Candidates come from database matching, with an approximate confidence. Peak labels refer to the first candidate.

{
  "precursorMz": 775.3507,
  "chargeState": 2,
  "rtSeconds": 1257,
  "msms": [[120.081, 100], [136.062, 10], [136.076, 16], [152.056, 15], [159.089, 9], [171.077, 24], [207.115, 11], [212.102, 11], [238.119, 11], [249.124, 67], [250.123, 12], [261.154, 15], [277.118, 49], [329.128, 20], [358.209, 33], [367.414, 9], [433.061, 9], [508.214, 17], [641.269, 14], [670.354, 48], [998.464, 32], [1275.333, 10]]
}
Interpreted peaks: y2 +NK 261.154; y3 +P 358.209; y6 +PTN 670.354; y9 +PAC(+57.02) 998.464; b2 +FE 277.118; a2 249.124; internal-NP 212.102; internal-PAC(+57.02) 329.128; internal-PAC(+57.02)PTN 641.269; immonium F 120.081
ID: FESTSPAC(+57.02)PTNPNK
Estimated confidence: 90%
Other contenders: n/a
Modified residues: carbamidomethylation on C8
Chemical formula: C65H100N18O24S
Mass error: -0.7 ppm
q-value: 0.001
Precursor neutral mass: 1548.687 Da

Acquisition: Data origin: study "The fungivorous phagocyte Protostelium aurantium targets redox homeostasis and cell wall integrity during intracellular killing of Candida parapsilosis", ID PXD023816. Species in the dataset: Lodderomyces parapsilosis and Planoprotostelium fungivorum. Conditions of this sample: material: amoeba trophozoite cytoplasmic granules; medium: 2 mM phosphate buffer with Candida parapsilosis as food; extract: 2% acetic acid extract of membrane pellet, 10 kDa concentrated. Protease: trypsin. Tandem mass spectra were obtained on Q Exactive HF.